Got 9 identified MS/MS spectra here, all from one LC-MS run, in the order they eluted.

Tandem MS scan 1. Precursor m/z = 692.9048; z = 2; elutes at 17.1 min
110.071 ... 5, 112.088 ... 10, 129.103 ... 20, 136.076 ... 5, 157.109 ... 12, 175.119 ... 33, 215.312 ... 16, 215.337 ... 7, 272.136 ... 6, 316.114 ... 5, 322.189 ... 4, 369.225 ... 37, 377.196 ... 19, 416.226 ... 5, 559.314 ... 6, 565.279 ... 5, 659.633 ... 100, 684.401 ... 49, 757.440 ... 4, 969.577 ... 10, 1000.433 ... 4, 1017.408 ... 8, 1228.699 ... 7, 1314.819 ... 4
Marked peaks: 684.401 prec-17^2+; 175.119 y1; 157.109 y1-18; 112.088 immonium R-17; 969.577 b8; 1228.699 y11; 416.226 y4; 757.440 y7
Candidates:
1. RLTKENVKPSGR (confidence 90%)
Matched intensity: 34%
Backbone bonds with an ion: 4 of 11
Observed mass: 1383.795 Da

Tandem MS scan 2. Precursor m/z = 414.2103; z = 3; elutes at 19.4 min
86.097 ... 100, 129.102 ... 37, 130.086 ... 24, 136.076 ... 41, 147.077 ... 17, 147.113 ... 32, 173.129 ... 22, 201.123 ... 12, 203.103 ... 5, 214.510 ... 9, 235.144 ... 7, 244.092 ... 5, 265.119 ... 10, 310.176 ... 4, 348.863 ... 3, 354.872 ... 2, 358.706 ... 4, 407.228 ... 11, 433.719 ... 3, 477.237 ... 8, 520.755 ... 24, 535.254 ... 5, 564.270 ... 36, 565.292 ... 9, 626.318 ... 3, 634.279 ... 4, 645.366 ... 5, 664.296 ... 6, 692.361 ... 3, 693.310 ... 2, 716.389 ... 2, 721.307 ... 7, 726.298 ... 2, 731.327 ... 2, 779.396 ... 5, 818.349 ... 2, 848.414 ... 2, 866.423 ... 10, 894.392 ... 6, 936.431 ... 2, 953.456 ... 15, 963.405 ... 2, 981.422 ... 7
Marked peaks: 86.097 immonium L/I; 136.076 immonium Y; 129.102 y1-18; 564.270 y10^2+; 147.113 y1; 130.086 y1-17; 520.755 y9^2+; 173.129 a2; 147.077 y2-17^2+; 953.456 y8; 201.123 b2; 407.228 y3; 866.423 y7; 477.237 y8^2+; 779.396 y6; 310.176 y2; 433.719 y7^2+; 692.361 y5; 848.414 y7-18; 936.431 y8-17
Candidates:
1. LSSSSSREPYK (confidence 99%)
Matched intensity: 79%
Backbone bonds with an ion: 9 of 10
Source protein: YTH domain-containing protein 1 (Ythdc1, E9Q5K9)
Observed mass: 1239.609 Da

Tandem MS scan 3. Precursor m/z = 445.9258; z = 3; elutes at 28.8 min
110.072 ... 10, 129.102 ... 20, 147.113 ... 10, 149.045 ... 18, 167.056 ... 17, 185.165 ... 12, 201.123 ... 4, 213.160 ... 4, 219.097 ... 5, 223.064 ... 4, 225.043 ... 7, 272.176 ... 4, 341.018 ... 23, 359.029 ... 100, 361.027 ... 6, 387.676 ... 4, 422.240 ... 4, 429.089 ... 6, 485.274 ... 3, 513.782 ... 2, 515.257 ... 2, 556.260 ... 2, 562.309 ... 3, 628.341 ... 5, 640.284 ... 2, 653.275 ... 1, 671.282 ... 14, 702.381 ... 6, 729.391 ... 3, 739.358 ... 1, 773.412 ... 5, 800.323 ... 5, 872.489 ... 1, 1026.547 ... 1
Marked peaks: 129.102 y1-18; 185.165 a2; 147.113 y1; 702.381 y6; 773.412 y7; 213.160 b2; 562.309 y11^2+; 485.274 y9^2+; 513.782 y10^2+; 1026.547 y10; 872.489 y8
Candidates:
1. VLPGPVAPENSKK (confidence 90%)
Matched intensity: 21%
Backbone bonds with an ion: 7 of 12
Source protein: Chromodomain-helicase-DNA-binding protein 8 (Chd8, Q09XV5)
Observed mass: 1334.756 Da

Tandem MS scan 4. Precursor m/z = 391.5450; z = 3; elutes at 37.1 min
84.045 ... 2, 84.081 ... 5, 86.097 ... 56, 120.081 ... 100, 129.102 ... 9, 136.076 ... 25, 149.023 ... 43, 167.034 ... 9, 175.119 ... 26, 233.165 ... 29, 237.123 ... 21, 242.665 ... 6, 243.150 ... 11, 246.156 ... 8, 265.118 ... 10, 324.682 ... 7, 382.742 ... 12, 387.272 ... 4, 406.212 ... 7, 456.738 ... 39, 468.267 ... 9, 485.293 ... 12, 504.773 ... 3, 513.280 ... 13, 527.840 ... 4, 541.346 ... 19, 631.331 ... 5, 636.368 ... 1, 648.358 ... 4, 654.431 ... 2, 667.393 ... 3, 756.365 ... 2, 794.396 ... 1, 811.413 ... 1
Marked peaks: 120.081 immonium F; 86.097 immonium L/I; 456.738 y7^2+; 233.165 a2; 175.119 y1; 136.076 immonium Y; 237.123 int. TY-28; 513.280 y8^2+; 485.293 y4; 243.150 y4^2+; 265.118 int. TY; 468.267 y4-17; 324.682 y5^2+; 406.212 y6^2+; 631.331 y5-17; 648.358 y5; 794.396 y6-17; 811.413 y6
Candidates:
1. FLTYYPGRR (confidence 99%)
Matched intensity: 74%
Backbone bonds with an ion: 6 of 8
Source protein: Cyclin-dependent kinase 11B (Cdk11b, P24788)
Observed mass: 1171.613 Da

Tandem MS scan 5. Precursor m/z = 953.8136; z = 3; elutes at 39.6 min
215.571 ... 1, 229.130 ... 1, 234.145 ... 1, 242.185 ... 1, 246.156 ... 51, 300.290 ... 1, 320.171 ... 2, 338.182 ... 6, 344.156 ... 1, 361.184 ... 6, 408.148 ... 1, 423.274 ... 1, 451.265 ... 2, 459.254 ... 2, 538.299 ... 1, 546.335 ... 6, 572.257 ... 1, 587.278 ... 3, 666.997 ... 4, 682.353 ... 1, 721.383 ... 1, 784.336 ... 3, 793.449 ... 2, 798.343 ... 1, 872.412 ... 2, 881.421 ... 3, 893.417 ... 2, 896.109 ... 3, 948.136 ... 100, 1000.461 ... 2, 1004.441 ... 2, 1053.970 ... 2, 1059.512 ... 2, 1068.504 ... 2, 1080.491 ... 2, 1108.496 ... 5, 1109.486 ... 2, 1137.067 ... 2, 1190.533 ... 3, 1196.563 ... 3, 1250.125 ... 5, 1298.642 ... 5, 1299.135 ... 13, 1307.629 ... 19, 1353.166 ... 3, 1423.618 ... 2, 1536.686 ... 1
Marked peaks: 948.136 prec-17^3+; 246.156 y2; 1307.629 b24^2+; 1299.135 b24-17^2+; 361.184 y3; 338.182 b3; 1250.125 b23^2+; 1298.642 b24-18^2+; 1196.563 y22-17^2+; 587.278 y5; 451.265 b4; 1109.486 b12-18; 320.171 b3-18; 1137.067 b21^2+; 682.353 b7; 538.299 b5; 229.130 y2-17; 344.156 y3-17; 423.274 a4
Candidates:
1. ISHLSGSGSGDERVAFVNFRRPEDAR (confidence 90%)
Matched intensity: 79%
Backbone bonds with an ion: 7 of 25
Source protein: RNA-binding protein 15 (Rbm15, Q0VBL3)
Observed mass: 2858.419 Da

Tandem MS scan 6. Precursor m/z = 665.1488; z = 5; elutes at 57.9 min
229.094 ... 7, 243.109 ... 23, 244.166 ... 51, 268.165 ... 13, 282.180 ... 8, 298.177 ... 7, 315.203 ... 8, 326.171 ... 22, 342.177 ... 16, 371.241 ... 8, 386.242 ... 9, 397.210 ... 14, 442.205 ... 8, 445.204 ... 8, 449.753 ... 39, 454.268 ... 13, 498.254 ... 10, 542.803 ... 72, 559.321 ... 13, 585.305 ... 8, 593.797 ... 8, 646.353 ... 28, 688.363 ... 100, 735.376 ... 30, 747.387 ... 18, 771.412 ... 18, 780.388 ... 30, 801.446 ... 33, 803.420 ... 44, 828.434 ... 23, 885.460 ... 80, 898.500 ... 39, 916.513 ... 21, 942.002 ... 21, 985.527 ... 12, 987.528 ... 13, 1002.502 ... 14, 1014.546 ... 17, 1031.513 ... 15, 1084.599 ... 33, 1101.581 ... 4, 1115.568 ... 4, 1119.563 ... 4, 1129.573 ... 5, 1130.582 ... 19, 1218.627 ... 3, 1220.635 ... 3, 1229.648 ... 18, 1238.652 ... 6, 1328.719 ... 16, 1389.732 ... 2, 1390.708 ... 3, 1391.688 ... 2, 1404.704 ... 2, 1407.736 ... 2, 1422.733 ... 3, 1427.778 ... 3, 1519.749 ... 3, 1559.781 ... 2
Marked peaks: 688.363 y7; 244.166 y2; 898.500 y9; 449.753 y9^2+; 801.446 y8; 735.376 b15^2+; 828.434 b17^2+; 326.171 int. PVE; 747.387 b22^3+; 1002.502 b10; 397.210 b4; 268.165 b3; 454.268 int. KPDL; 985.527 y10; 498.254 b5; 386.242 y4; 593.797 b12^2+; 315.203 y3; 585.305 y17^3+; 298.177 y3-17; 1220.635 y24-17^2+; 1390.708 y14-17; 1407.736 y14; 1389.732 y14-18; 1404.704 b28^2+
Candidates:
1. APVETAQPAHPSPVSVSMKPDLPSPLSSQAAPK (confidence 99%)
Matched intensity: 46%
Backbone bonds with an ion: 18 of 32
Source protein: Msx2-interacting protein (Spen, Q62504)
Observed mass: 3320.708 Da

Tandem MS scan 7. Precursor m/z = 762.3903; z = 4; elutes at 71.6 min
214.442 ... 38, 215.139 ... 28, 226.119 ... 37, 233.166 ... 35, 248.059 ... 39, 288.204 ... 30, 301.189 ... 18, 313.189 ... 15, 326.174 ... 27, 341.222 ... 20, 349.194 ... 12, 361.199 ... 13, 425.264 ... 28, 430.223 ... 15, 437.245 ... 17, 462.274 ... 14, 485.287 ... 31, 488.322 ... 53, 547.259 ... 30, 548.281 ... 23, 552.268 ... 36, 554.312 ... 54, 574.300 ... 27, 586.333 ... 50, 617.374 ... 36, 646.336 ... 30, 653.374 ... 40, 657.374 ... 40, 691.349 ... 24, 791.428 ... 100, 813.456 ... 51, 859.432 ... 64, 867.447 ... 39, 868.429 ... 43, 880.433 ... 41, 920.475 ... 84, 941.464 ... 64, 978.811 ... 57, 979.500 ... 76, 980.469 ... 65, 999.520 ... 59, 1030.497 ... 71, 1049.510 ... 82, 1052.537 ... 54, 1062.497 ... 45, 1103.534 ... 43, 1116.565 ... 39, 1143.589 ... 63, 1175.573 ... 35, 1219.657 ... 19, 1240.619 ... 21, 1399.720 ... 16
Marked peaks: 791.428 y7; 920.475 y8; 1049.510 y9; 1030.497 b10; 941.464 b18-17^2+; 1143.589 b11; 999.520 b19^2+; 488.322 y4; 288.204 y2; 1240.619 b12; 313.189 int. PSK
Candidates:
1. IGSEDEKLTGLPSKVQDTVEESSESILR (confidence 90%)
Matched intensity: 31%
Backbone bonds with an ion: 8 of 27
Source protein: Tyrosine-protein phosphatase non-receptor type 2 (Ptpn2, Q06180)
Observed mass: 3045.532 Da

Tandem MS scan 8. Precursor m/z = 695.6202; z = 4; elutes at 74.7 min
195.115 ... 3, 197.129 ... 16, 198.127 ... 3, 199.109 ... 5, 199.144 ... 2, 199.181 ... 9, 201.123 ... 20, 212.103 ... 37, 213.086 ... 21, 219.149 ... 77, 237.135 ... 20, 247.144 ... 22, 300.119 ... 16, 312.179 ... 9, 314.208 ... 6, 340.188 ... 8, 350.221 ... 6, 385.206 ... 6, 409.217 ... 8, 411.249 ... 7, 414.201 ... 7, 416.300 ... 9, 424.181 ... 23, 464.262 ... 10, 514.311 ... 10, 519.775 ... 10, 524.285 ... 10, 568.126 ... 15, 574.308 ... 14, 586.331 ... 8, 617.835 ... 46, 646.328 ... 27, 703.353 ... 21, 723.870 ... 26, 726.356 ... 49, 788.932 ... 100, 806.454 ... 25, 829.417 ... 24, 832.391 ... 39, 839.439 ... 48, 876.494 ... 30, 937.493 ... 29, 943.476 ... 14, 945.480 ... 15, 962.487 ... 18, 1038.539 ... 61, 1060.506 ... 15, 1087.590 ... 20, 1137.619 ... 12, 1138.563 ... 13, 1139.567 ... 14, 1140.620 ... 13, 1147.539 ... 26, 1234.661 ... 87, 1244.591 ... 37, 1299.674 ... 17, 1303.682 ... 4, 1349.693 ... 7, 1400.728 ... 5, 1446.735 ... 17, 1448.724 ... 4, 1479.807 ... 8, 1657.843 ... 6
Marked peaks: 1234.661 y10; 219.149 a2; 1038.539 y8; 617.835 y10^2+; 937.493 y7; 723.870 y12^2+; 806.454 y6; 829.417 y14^2+; 424.181 int. PNPD; 247.144 b2; 1446.735 y12; 1137.619 y9; 519.775 y8^2+; 416.300 y3; 409.217 int. VAHT; 1349.693 y11; 314.208 int. TIV; 1657.843 y14
Candidates:
1. VFGPTIVAHTVPNPDPVTMFQDIKR (confidence 90%)
Matched intensity: 38%
Backbone bonds with an ion: 10 of 24
Source protein: Rac GTPase-activating protein 1 (Racgap1, Q9WVM1)
Observed mass: 2778.452 Da
Probable co-eluting peptide: HVINFDLPSDIEEYVHR (3+), giving 237.135 b2; 312.179 y2; 350.221 b3; 411.249 y3; 464.262 b4; 574.308 y4; 703.353 y5; 726.356 b6; 832.391 y6; 839.439 b7; 945.480 y7; 1060.506 y8; 1147.539 y9; 1244.591 y10

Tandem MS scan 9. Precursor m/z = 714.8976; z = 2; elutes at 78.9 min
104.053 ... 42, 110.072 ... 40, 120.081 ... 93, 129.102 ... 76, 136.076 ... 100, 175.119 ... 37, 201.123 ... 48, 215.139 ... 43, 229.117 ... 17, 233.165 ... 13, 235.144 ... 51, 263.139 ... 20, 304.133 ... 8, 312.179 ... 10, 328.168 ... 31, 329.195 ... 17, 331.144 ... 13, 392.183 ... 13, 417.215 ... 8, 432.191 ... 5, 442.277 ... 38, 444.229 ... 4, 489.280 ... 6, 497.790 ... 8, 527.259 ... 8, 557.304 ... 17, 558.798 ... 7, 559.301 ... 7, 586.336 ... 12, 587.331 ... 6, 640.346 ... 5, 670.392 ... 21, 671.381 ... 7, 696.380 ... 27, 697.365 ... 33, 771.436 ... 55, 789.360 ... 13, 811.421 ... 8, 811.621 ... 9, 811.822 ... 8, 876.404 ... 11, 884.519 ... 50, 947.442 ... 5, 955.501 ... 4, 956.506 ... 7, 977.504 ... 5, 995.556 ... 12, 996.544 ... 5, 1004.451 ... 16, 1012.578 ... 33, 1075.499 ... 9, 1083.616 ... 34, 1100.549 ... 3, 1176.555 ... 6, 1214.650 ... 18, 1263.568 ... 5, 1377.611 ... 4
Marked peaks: 771.436 y7; 884.519 y8; 215.139 b2; 104.053 immonium M; 442.277 y4; 175.119 y1; 1083.616 y10; 1012.578 y9; 328.168 b3-18; 670.392 y6; 1214.650 y11; 557.304 y5; 329.195 y3; 331.144 int. MAQ; 995.556 y9-17; 497.790 y9-18^2+; 417.215 b4; 527.259 b5-18; 304.133 int. TMA; 432.191 int. TMAQ; 640.346 b6-18; 444.229 int. MAQL
Candidates:
1. LTMAQLTLDLGPR (confidence 99%)
Matched intensity: 42%
Backbone bonds with an ion: 10 of 12
Source protein: Growth/differentiation factor 3 (Gdf3, Q07104)
Observed mass: 1427.781 Da

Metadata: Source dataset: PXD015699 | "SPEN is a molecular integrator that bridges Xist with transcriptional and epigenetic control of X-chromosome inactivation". In terms of species, the sample is from Mus musculus. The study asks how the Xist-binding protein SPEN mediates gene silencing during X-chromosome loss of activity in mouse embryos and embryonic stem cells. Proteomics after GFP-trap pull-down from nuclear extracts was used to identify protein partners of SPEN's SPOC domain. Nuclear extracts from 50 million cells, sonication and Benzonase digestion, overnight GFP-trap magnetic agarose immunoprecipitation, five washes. Experimental condition: material: nuclear extract; extract: GFP-trap immunoprecipitate. Protein cleavage by trypsin. Tandem mass spectra were obtained on Q Exactive HF-X by means of HCD fragmentation.